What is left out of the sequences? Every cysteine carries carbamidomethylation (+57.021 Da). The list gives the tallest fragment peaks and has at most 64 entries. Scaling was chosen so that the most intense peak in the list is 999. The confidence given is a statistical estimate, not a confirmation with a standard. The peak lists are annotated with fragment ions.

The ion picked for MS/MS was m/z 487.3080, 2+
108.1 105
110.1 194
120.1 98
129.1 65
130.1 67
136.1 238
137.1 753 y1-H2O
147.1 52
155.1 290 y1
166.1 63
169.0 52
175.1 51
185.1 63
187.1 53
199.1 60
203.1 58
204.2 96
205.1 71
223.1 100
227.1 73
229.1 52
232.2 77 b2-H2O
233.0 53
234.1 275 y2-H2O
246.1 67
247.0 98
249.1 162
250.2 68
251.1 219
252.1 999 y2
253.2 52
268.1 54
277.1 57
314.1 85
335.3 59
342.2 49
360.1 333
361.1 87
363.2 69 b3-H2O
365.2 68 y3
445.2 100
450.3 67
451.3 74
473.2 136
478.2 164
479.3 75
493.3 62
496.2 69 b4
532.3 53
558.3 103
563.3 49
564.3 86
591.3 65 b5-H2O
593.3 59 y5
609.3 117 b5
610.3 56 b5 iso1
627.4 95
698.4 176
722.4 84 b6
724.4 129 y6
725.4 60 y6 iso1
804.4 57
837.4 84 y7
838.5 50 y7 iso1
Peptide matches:
1) K[Label:13C(6)15N(2)]LMDLLPK[Label:13C(6)15N(2)], 99%
Modifications: a heavy SILAC label on K1 and a heavy SILAC label on K8 | Chemical formula: C32[13C]12H80N6[15N]4O11S | Error: +0.2 ppm | Intensity explained: 43% | Bonds covered: 7 of 7 | Residues the ladder does not order: none

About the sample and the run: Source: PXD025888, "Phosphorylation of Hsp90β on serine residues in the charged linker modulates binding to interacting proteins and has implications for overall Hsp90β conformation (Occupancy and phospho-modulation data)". Sample from Homo sapiens. The mass spectrometer used for acquisition was Orbitrap Fusion. Fragment m/z values are accurate only to about 0.5.